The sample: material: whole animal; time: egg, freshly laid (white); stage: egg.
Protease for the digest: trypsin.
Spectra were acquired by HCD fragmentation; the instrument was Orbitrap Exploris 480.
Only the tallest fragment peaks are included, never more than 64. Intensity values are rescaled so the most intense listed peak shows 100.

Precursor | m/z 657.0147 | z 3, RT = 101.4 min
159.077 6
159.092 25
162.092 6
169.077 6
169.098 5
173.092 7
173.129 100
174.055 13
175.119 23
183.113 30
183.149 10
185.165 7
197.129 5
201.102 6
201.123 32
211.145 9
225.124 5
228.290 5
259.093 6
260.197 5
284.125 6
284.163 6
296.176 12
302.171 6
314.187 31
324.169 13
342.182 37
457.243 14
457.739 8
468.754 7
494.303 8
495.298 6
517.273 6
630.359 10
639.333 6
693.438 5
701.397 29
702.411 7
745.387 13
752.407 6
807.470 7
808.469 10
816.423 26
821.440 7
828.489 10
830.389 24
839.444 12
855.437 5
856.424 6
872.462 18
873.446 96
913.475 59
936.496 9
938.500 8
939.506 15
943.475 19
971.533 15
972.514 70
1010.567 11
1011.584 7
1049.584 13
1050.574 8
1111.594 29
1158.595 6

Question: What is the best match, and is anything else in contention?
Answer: KTDDLQELIPADLNIDR
Chance of being right: 99%

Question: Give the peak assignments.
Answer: 175.119 (y_1) | 517.273 (y_4) | 630.359 (y_5) | 745.387 (y_6) | 816.423 (y_7) | 913.475 (y_8) | 457.243 (y_8^2) | 173.092 (b_3^2) | 830.389 (b_7) | 943.475 (b_8)

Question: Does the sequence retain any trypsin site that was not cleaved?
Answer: The number of missed sites is 1: after K1.